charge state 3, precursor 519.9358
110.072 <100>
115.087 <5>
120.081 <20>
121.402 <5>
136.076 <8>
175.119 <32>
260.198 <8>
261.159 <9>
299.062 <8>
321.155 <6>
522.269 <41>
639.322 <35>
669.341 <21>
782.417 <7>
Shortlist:
1. AARPQDHLFPSYR, probability 90%
Calculated monoisotopic mass: 1556.7848 Da
Precursor mass error: +0.5 ppm
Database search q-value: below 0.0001
Order not fixed by the main ion series: A1-D6, P10-Y12
Interpreted peaks: 110.072 [imm. H] | 115.087 [a2] | 120.081 [imm. F] | 136.076 [imm. Y] | 175.119 [y1] | 261.159 [internal LF] | 321.155 [y2-NH3] | 522.269 [y4] | 639.322 [b6] | 669.341 [y5] | 782.417 [y6]

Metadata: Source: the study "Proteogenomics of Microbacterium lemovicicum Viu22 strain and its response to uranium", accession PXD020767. Species of origin: Microbacterium sp. LEw-1055. Proteins separated by SDS-PAGE, bands sliced and digested with trypsin; peptides analysed by nanoLC-MS/MS on a Q Exactive HF with a 180-min gradient. Sample conditions: strain: Viu22. The proteins underwent trypsin digestion. Instrument: Q Exactive HF.